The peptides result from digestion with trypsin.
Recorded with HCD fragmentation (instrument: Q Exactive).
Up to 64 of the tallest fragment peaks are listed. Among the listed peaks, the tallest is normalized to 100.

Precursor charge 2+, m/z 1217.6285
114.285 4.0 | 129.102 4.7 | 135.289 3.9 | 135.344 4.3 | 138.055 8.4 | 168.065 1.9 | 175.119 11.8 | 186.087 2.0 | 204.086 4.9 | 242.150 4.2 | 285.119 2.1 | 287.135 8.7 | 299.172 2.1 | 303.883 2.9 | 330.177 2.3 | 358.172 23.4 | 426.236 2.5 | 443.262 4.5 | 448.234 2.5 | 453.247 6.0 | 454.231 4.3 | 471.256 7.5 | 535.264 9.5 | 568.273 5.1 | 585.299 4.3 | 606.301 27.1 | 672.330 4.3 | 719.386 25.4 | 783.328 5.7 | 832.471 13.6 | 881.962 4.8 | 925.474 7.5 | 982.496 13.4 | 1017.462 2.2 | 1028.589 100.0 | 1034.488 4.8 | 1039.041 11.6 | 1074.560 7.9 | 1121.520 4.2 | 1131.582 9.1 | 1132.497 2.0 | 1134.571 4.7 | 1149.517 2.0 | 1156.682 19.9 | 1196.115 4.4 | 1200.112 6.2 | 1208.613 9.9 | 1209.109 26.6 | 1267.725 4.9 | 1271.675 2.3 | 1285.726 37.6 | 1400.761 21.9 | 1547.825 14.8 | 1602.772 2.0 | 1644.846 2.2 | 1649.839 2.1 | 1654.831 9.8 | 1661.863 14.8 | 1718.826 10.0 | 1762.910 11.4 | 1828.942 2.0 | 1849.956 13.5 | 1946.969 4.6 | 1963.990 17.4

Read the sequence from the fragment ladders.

The precursor has m/z 1217.6285 and charge 2+, which gives a neutral mass of 2433.242 Da.

y series, C-terminal residue first, counted from water plus a proton (19.018):
y1 175.119: +156.101 = R
y3 448.234: +273.115 = possibly C(+57.02) + L/I, or S + W
y4 535.264: +87.030 = S
y5 606.301: +71.037 = A
y6 719.386: +113.085 = L/I
y7 832.471: +113.085 = L/I
y9 1028.589: +196.118 = possibly P + V
y10 1156.682: +128.093 = K
y11 1285.726: +129.044 = E
y12 1400.761: +115.035 = D
y13 1547.825: +147.064 = F
y14 1661.863: +114.038 = N
y15 1762.910: +101.047 = T
y16 1849.956: +87.046 = S
y17 1963.990: +114.034 = N
Step from the last y ion to MH+: 470.26 = a gap, not read here

We read the b series from the N-terminus, starting from a proton (1.007):
b? 287.135: +286.128 = a gap, not read here
b? 358.172: +71.037 = A
b? 471.256: +113.084 = L/I
b? 585.299: +114.043 = N
b? 672.330: +87.031 = S
b? 1034.488: +362.158 = a gap, not read here
b? 1149.517: +115.029 = D
b? 1602.772: +453.255 = a gap, not read here
b? 1828.942: +226.170 = possibly L/I + L/I

Reading, N- to C-terminus: {286.128}ALNSTNFDEK{196.118}LLAS{273.115}R (unresolved stretches are given as masses). Leu and Ile weigh the same, so both are written L.

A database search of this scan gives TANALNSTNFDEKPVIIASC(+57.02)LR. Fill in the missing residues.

TAN accounts for the 286.128 gap (calc. 286.128).
PV accounts for the 196.118 gap (calc. 196.121).
C(+57.02)L accounts for the 273.115 gap (calc. 273.115).
The peptide's calculated mass is 2433.232 Da.

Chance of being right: 0.99
Ions assigned:
y1 175.119
internal AN 186.087
b3 287.135
internal NAL 299.172
a4 330.177
b4 358.172
a5 443.262
y3 448.234
b5-H2O 453.247
b5-NH3 454.231
b5 471.256
y4 535.264
b6-NH3 568.273
b6 585.299
y5 606.301
b7 672.330
y6 719.386
y7 832.471
y15++ 881.962
y16++ 925.474
y17++ 982.496
b10-NH3 1017.462
y9 1028.589
b10 1034.488
y18++ 1039.041
y19++ 1074.560
a11 1121.520
y20++ 1131.582
b11-NH3 1132.497
b11 1149.517
y10 1156.682
precursor-H2O++ 1208.613
precursor-NH3++ 1209.109
y11-H2O 1267.725
y11 1285.726
y12 1400.761
y13 1547.825
b15 1602.772
y14-NH3 1644.846
y14 1661.863
y15 1762.910
b17 1828.942
y16 1849.956
y17-NH3 1946.969
y17 1963.990